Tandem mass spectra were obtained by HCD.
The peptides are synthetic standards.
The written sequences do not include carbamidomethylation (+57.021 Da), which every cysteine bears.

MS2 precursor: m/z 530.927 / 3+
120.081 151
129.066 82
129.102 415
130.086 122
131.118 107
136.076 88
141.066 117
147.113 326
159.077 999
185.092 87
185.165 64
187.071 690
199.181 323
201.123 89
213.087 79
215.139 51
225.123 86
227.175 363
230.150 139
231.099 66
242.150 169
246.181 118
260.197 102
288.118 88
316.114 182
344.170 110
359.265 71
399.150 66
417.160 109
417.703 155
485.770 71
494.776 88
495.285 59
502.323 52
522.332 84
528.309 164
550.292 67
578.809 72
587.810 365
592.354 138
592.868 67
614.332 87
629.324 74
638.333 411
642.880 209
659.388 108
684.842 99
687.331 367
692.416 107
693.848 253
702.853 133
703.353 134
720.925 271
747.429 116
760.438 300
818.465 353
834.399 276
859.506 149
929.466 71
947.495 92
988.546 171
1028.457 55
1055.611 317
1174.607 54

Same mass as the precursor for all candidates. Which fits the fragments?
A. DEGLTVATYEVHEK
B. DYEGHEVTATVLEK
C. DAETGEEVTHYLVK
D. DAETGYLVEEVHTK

Choice C, DAETGEEVTHYLVK.

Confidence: confident
Peaks accounted for:
ion	m/z
y1-H2O	129.102
y1-NH3	130.086
Y immonium	136.076
y1	147.113
a2	159.077
b2	187.071
VT internal	201.123
ET-H2O internal	213.087
ET internal	231.099
y2	246.181
a3	288.118
b3	316.114
y3	359.265
b4-H2O	399.150
b4	417.160
y8-H2O^2	485.770
y8^2	494.776
y4	522.332
y9-H2O^2	550.292
y10-H2O^2	578.809
y10^2	587.810
y11-H2O^2	629.324
y11^2	638.333
y5	659.388
y12-H2O^2	693.848
y12^2	702.853
y12^2 13C	703.353
y6	760.438
y7	859.506
y8	988.546
y10	1174.607